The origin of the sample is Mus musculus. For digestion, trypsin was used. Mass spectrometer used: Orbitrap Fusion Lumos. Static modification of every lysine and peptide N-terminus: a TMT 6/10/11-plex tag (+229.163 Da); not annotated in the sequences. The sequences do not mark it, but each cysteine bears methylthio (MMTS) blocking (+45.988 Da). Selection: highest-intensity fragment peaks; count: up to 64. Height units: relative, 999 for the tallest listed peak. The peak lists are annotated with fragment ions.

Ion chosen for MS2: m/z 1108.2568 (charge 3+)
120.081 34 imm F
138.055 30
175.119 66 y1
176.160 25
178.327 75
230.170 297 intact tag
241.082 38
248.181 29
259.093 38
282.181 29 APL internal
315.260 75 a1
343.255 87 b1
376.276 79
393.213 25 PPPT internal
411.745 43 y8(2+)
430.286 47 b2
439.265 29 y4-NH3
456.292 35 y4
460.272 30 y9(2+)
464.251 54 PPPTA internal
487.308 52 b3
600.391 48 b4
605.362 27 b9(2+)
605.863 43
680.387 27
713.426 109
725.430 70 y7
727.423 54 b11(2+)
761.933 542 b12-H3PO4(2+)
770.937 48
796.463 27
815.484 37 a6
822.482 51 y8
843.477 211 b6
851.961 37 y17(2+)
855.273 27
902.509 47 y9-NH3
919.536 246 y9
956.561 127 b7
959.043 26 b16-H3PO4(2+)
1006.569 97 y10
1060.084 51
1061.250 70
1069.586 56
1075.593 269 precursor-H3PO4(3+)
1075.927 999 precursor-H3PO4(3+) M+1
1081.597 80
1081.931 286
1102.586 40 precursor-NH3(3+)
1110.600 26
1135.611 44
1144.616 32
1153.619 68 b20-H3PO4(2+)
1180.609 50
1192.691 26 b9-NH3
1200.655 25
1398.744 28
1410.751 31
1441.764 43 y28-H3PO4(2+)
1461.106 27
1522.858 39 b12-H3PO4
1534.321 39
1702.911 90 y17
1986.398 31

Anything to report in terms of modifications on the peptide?
Yes, it has phosphorylation on S12.

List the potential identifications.
  LSGINEIPRPFS[+79.9663]PPVTSNTSPPPTAPLAR, probability 0.99

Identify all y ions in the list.
y1, y4, y7, y8, y9, y10 and y17.

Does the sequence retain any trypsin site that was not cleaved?
It has none.

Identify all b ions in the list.
b1, b2, b3, b4, b6, b7, b9 and b11.

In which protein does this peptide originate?
F-BAR domain only protein 2 (Fcho2, Q3UQN2), residues 476 to 504.